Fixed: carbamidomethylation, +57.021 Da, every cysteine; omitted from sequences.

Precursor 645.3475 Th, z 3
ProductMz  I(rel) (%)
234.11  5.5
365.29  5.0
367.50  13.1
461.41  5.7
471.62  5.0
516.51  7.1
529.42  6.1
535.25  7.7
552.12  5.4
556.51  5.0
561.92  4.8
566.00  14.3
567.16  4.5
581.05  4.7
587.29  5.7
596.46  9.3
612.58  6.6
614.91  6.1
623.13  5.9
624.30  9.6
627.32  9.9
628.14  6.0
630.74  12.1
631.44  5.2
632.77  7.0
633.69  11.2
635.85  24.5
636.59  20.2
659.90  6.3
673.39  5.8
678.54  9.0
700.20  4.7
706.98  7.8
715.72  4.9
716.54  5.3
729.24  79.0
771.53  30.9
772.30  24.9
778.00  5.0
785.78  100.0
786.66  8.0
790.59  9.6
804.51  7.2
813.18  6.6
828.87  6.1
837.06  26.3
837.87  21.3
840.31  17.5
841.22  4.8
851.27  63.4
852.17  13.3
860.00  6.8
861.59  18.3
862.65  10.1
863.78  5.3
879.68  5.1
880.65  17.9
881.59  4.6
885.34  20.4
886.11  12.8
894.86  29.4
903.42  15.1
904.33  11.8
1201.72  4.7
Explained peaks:
234.11 y2
365.29 y3
535.25 y5
636.59 y6
804.51 y8
1201.72 y13
840.31 y17++
367.50 b6++
566.00 b11++
729.24 b15++
785.78 b16++
851.27 b17++
894.86 b18++
Potential peptides:
1. VRYTGRPAAASPATGLMSK, 0.99
PTMs: none | Calculated mass: 1933.0204 Da | Explained intensity: 43% | Cleavages seen: 9 of 18 | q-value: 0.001 | Neutral mass: 1933.021 Da

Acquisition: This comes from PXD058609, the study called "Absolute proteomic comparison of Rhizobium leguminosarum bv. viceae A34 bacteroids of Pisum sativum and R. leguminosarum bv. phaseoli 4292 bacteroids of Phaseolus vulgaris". The sample: material: root nodule bacteroids. Digestion enzyme: trypsin. Instrument: LTQ Orbitrap; fragmentation: CID. The fragment scans are low resolution (about ±0.5 m/z).